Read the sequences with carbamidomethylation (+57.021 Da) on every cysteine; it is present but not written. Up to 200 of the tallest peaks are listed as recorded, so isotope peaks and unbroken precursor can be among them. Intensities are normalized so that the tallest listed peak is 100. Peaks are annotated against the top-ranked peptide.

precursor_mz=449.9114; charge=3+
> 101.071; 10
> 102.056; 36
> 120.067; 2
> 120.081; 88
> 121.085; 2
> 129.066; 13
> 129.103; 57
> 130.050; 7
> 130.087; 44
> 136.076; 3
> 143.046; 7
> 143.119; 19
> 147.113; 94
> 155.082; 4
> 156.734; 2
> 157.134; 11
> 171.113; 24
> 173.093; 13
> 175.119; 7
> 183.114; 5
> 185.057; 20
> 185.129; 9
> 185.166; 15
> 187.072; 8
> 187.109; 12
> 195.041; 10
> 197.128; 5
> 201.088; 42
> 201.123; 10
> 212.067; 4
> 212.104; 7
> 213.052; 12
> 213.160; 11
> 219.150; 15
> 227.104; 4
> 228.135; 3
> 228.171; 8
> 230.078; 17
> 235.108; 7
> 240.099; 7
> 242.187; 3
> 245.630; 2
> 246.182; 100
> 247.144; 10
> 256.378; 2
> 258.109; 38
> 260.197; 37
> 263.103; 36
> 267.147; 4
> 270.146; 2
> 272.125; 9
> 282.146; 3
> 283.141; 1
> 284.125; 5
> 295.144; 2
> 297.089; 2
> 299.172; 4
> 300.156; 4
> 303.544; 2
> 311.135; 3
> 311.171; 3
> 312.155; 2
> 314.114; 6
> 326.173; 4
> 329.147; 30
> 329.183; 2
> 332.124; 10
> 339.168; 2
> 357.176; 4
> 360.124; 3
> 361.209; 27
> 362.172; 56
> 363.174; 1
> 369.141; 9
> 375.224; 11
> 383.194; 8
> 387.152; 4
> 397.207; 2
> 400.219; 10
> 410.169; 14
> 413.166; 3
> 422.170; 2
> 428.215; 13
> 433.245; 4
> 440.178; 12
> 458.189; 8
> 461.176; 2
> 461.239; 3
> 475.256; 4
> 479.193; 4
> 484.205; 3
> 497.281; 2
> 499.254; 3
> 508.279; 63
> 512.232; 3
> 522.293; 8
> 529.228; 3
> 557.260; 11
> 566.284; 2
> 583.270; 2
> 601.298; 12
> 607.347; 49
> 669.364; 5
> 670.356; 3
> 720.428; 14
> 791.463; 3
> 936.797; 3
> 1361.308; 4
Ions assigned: y1+ (147.113); y2+ (246.182); y3+ (361.209); y4+ (508.279); y5+ (607.347); y6+ (720.428); y7+ (791.463); b2+ (171.113); b3+ (300.156); b4+ (357.176); b5+ (428.215); b6+ (557.260); y1-H2O+ (129.103); y1-NH3+ (130.087); y2-H2O+ (228.171); b3-H2O+ (282.146); b4-H2O+ (339.168); a2+ (143.119); a4+ (329.183); a5+ (400.219); int GA-CO (101.071); int GA (129.066); int AL-CO (157.134); int AE-CO (173.093); int AL (185.129); int LV-CO (185.166); int EG (187.072); int AE (201.088); int LV (213.160); int VF-CO (219.150); int FD-CO (235.108); int AEG-H2O (240.099); int VF (247.144); int AEG (258.109); int FD (263.103); int AEA (272.125); int AEGA (329.147); int VFD (362.172); int EGAE (387.152); int VFDV (461.239); int LVFD (475.256); immonium E (102.056); immonium F (120.081); immonium F isotope (121.085); int VFD isotope (363.174)
Match: VAEGAEALVFDVK - very strong, 99%
Formula: C61H98N14O20
Theoretical neutral mass: 1346.7082 Da
Explained intensity: 73%
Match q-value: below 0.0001
Neutral mass: 1346.712 Da

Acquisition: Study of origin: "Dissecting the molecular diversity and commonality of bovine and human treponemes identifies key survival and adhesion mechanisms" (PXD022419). For digestion, trypsin was used. The instrument used was Q Exactive.